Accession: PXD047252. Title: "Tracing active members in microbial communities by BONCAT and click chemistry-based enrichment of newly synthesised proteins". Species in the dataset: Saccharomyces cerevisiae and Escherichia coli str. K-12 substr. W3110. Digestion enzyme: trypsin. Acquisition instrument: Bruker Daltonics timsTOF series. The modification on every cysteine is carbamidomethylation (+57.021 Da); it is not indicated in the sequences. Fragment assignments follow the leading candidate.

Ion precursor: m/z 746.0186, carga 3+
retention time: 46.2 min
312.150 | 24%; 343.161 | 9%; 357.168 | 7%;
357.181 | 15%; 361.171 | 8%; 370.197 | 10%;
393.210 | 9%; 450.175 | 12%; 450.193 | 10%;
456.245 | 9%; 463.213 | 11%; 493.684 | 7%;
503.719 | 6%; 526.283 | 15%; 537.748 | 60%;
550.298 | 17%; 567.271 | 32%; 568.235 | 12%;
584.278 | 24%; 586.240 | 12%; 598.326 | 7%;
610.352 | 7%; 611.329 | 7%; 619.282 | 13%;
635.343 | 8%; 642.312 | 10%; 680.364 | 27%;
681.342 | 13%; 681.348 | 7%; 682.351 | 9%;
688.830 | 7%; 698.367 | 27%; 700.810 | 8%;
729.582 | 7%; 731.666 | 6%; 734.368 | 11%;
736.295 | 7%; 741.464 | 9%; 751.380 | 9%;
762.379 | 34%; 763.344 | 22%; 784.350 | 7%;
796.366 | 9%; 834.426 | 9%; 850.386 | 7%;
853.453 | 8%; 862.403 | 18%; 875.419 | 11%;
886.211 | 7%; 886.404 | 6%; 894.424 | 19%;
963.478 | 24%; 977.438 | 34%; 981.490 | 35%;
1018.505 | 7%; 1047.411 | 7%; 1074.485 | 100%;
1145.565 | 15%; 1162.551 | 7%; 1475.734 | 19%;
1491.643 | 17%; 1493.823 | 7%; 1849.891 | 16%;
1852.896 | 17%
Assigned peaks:
343.161  internal VNE
450.175  y3
456.245  b4
537.748  y9^2
567.271  b5-18
619.282  y10^2
680.364  b6-18
681.348  b6-17
698.367  b6
763.344  y6
862.403  y7
977.438  y8
981.490  b9-18
1074.485  y9
1162.551  b10
Match: EIVNEIATEYPDVELAHMY 0.90
PTMs: none
Explained intensity: 43%
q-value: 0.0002
Protein's organism: Escherichia coli
Order not shown by the fragments: E1-N4, E5-I6, A7-E9, E14-A16, H17-Y19